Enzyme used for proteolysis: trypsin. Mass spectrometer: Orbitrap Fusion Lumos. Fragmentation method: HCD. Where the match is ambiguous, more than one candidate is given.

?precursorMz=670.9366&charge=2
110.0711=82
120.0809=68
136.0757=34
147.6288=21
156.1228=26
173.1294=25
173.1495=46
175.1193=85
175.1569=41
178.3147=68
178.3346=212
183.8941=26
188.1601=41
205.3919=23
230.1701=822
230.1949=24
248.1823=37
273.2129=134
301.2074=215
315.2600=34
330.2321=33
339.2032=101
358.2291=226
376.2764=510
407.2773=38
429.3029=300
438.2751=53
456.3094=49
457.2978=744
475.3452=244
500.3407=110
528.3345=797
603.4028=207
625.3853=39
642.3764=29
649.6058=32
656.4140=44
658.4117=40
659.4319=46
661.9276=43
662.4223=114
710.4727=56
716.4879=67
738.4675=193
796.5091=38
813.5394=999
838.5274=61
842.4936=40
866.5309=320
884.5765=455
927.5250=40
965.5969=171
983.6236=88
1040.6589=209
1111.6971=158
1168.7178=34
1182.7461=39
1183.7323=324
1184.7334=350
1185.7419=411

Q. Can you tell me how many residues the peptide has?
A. Length: 9 residues.

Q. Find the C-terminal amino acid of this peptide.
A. K, lysine.

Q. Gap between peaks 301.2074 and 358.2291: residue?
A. The difference is 57.0217, which corresponds to glycine (G), residue mass 57.0215.

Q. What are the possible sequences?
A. (tmt)-AGVAPLQVK(tmt)
Posterior probability: 99%

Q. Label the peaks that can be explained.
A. 230.1701 (cleaved tag) | 273.2129 (a1) | 301.2074 (b1) | 330.2321 (a2) | 339.2032 (internal-PLQ) | 358.2291 (b2) | 376.2764 (y1) | 407.2773 (y5++) | 429.3029 (a3) | 457.2978 (b3) | 475.3452 (y2) | 500.3407 (a4) | 528.3345 (b4) | 603.4028 (y3) | 625.3853 (b5) | 661.9276 (precursor-H2O++) | 662.4223 (precursor-NH3++) | 710.4727 (a6) | 716.4879 (y4) | 738.4675 (b6) | 796.5091 (y5-NH3) | 813.5394 (y5) | 866.5309 (b7) | 884.5765 (y6) | 965.5969 (b8) | 1040.6589 (y8)

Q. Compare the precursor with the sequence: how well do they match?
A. The calculated m/z comes out at 670.9369, for an error of -0.5 ppm.

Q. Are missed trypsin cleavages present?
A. Missed sites: 0.

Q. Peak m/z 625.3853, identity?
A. Peak m/z 625.3853 -> b5: the first 5 residues (AGVAP), charge 1+.